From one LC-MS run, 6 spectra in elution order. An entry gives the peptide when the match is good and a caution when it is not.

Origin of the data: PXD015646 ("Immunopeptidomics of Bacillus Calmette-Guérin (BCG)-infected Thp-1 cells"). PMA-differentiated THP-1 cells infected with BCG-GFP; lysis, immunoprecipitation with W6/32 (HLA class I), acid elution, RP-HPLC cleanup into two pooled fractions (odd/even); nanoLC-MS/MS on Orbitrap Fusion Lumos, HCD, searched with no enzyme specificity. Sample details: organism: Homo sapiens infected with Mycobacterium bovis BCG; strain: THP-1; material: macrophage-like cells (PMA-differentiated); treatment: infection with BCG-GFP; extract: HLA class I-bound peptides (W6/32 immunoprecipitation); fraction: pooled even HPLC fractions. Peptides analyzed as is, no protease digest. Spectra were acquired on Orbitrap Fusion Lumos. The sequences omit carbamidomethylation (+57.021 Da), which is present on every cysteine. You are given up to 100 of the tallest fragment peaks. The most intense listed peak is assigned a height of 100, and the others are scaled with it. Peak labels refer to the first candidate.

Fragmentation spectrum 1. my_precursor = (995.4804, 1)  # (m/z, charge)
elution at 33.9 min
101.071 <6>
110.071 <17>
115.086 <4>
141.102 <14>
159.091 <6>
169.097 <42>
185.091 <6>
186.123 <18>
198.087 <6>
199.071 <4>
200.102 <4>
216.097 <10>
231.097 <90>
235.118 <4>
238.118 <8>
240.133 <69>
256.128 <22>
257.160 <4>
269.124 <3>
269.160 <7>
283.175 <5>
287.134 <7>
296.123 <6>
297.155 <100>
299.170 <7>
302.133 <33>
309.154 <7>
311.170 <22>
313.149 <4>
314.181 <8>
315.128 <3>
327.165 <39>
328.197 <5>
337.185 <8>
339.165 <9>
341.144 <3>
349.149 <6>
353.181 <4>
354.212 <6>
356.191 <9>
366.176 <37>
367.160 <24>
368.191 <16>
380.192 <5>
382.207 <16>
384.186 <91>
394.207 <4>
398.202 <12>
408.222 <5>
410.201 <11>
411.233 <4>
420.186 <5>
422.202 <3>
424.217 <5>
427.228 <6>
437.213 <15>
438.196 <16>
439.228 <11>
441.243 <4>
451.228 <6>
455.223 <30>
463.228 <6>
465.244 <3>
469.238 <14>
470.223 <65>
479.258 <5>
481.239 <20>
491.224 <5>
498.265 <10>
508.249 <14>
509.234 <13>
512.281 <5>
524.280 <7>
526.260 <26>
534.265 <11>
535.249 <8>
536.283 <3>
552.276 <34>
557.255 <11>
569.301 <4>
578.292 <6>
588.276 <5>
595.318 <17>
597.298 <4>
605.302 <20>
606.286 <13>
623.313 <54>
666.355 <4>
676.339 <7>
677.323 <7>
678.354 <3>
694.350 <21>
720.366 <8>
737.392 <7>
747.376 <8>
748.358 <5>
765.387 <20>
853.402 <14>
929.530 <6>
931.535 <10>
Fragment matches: 231.097 is y2, 302.133 is y3, 470.223 is y5, 557.255 is y6, 853.402 is y9, 240.133 is b3, 311.170 is b4, 439.228 is b5, 526.260 is b6, 623.313 is b7, 694.350 is b8, 765.387 is b9, 422.202 is b5-NH3, 508.249 is b6-H2O, 509.234 is b6-NH3, 605.302 is b7-H2O, 606.286 is b7-NH3, 676.339 is b8-H2O, 677.323 is b8-NH3, 747.376 is b9-H2O, 748.358 is b9-NH3, 115.086 is a2, 283.175 is a4, 411.233 is a5, 498.265 is a6, 595.318 is a7, 666.355 is a8, 737.392 is a9, 238.118 is internal SPA-H2O, 256.128 is internal SPA, 269.124 is internal AQS-H2O, 287.134 is internal AQS, 297.155 is internal PAQ, 313.149 is internal QSP, 327.165 is internal SPAA, 337.185 is internal PAAP, 368.191 is internal APAQ, 384.186 is internal PAQS, 481.239 is internal PAQSP, 552.276 is internal PAQSPA, 101.071 is Imm-Q
Candidates, best first:
- AAPAQSPAAPD - 98%
Precursor mass error: +1.2 ppm | Stretches of unproven order: P10-D11

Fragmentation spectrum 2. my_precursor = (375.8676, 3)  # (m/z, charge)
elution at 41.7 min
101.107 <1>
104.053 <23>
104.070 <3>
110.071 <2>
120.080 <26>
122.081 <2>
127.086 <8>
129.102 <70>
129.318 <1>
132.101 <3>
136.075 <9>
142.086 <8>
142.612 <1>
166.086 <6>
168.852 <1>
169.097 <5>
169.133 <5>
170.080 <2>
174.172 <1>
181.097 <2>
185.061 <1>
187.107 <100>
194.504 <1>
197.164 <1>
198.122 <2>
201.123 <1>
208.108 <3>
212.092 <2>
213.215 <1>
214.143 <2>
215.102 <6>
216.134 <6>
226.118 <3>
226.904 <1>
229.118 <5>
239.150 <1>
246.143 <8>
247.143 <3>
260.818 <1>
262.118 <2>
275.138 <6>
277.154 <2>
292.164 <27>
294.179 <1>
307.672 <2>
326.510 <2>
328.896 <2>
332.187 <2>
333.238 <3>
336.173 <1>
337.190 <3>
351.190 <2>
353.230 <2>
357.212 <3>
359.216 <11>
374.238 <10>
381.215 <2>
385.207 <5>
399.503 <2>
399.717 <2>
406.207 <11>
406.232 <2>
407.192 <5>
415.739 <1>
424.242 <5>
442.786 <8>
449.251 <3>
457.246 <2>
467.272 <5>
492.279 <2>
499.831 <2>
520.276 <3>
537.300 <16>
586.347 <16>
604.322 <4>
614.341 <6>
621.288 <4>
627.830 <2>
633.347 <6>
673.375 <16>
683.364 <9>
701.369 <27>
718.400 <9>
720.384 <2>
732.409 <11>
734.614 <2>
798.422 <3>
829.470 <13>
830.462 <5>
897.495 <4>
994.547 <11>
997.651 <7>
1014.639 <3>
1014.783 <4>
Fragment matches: 166.086 is y1, 294.179 is y2, 381.215 is y3, 798.422 is y6, 399.717 is y6²⁺, 897.495 is y7, 449.251 is y7²⁺, 994.547 is y8, 332.187 is y8³⁺, 277.154 is y2-NH3, 101.107 is Imm-K, 104.053 is Imm-M, 120.080 is Imm-F
Candidates, best first:
- MPVRNFSKF - 90%
Precursor mass error: +0.8 ppm | Stretches of unproven order: R4-F6

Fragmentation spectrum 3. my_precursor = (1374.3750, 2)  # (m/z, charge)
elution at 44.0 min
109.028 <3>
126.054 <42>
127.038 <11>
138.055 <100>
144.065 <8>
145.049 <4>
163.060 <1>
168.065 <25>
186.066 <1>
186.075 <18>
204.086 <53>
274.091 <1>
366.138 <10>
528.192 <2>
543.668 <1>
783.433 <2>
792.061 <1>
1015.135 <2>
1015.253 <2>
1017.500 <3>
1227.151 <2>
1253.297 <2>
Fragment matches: no ion series assigned
Candidates, best first: unidentified

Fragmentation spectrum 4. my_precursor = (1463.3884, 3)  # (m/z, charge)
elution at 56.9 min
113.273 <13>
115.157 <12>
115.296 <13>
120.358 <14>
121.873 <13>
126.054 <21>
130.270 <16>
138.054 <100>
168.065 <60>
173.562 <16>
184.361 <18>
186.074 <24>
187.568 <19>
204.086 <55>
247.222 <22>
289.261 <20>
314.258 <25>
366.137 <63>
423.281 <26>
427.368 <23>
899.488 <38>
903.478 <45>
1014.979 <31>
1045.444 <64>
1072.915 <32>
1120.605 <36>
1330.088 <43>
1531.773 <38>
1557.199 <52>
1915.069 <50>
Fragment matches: no ion series assigned
Candidates, best first: no reliable match

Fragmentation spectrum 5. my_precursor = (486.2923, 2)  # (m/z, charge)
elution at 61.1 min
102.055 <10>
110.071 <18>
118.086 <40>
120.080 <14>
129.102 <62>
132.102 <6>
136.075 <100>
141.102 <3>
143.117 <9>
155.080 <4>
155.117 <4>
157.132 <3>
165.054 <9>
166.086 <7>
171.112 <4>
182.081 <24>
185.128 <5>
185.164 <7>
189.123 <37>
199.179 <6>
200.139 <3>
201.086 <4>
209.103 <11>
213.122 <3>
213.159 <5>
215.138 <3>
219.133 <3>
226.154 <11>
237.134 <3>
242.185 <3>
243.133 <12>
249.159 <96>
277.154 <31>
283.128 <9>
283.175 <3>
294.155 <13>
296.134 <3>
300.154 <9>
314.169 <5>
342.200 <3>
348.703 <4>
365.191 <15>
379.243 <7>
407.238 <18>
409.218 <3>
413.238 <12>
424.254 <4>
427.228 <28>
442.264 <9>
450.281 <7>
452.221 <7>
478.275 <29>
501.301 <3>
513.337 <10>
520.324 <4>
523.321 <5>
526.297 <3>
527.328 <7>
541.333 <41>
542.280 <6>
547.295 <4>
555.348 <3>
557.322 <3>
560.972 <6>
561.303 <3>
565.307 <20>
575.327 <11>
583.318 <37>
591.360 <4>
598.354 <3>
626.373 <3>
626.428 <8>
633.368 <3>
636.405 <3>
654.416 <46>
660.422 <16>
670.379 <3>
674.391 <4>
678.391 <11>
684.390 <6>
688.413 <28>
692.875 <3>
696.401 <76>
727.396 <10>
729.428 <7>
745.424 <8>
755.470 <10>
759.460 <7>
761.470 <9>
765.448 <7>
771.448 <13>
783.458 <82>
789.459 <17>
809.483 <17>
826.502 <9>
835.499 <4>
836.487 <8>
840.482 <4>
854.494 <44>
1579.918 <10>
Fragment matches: 118.086 is y1, 189.123 is y2, 242.185 is b2, 442.264 is b4, 541.333 is b5, 654.416 is b6, 783.458 is b7, 854.494 is b8, 171.112 is y2-H2O, 300.154 is y3-H2O, 413.238 is y4-H2O, 424.254 is b4-H2O, 213.122 is b4-NH3²⁺, 523.321 is b5-H2O, 636.405 is b6-H2O, 765.448 is b7-H2O, 836.487 is b8-H2O, 513.337 is a5, 826.502 is a8, 314.169 is internal LAE, 342.200 is internal EVL, 102.055 is Imm-E
Candidates, best first:
- KLAEVLEAV - 98%
Precursor mass error: +0.2 ppm | Stretches of unproven order: K1-L2, A3-E4

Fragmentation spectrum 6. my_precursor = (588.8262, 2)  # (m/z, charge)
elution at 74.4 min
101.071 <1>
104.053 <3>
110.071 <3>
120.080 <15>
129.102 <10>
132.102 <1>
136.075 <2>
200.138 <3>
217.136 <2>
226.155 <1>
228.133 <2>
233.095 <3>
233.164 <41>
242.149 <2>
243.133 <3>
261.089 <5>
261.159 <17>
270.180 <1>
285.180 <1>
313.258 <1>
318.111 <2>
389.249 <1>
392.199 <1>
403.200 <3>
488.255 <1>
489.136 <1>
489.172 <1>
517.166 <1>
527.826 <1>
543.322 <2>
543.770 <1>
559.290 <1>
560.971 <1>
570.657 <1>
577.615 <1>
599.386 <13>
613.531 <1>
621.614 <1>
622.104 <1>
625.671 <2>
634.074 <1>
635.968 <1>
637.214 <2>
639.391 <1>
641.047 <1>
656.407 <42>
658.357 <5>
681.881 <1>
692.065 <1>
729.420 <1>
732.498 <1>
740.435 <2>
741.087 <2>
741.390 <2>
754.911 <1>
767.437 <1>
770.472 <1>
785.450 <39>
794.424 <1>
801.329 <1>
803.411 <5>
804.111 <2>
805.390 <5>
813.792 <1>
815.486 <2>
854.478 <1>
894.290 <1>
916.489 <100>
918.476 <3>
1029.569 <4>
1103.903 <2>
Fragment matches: 132.102 is y1, 389.249 is y3, 599.386 is y5, 656.407 is y6, 785.450 is y7, 916.489 is y8, 1029.569 is y9, 261.159 is b2, 392.199 is b3, 767.437 is y7-H2O, 233.164 is a2, 233.095 is internal ME-CO, 261.089 is internal ME, 318.111 is internal MEG, 104.053 is Imm-M, 120.080 is Imm-F
Candidates, best first:
- FIMEGPLTRI - 98%
Precursor mass error: +0.5 ppm | Stretches of unproven order: P6-L7, T8-R9